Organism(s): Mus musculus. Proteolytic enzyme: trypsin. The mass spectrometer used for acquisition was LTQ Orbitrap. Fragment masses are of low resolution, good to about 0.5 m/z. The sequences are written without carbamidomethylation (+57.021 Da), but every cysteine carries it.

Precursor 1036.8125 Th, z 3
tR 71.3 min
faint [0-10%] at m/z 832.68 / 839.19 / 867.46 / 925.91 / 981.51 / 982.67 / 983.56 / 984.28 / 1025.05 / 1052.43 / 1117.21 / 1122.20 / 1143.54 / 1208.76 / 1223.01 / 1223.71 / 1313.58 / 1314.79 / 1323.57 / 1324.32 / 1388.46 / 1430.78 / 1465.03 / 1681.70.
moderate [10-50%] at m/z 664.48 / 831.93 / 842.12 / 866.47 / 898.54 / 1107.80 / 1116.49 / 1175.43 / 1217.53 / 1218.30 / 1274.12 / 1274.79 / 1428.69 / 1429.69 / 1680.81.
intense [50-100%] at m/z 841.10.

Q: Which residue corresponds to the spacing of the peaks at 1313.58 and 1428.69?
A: Peak-to-peak difference 115.11; matches aspartate (D), residue mass 115.03.

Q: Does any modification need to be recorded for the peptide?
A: Yep: a heavy SILAC label on R27.

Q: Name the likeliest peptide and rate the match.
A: FWEVISDEHGIDPTGSYHGDSDLQLER(+6.02)
Confidence in the match: very strong, 99%

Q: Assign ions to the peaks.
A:
* 664.48 = y5
* 831.93 = y15-H2O^2
* 841.10 = y15^2
* 866.47 = y7
* 867.46 = y7 isotope
* 898.54 = y16^2
* 925.91 = y25^3
* 981.51 = y8
* 983.56 = y18^2
* 1116.49 = y20^2
* 1122.20 = b20^2
* 1143.54 = b9
* 1175.43 = y10
* 1208.76 = y22-H2O^2
* 1217.53 = y22^2
* 1223.01 = b22^2
* 1274.12 = y23^2
* 1313.58 = b11
* 1323.57 = y24^2
* 1388.46 = y25^2
* 1428.69 = b12
* 1429.69 = b12 isotope
* 1680.81 = y15
* 1681.70 = y15 isotope

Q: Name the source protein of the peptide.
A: Tubulin beta-2A chain (Tubb2a, Q7TMM9), residues 20 to 46 (other genes whose proteins hold it: 1).

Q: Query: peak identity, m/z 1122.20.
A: The peak at m/z 1122.20 is the ion b20^2, which here means the first 20 residues (FWEVISDEHGIDPTGSYHGD), charge 2+.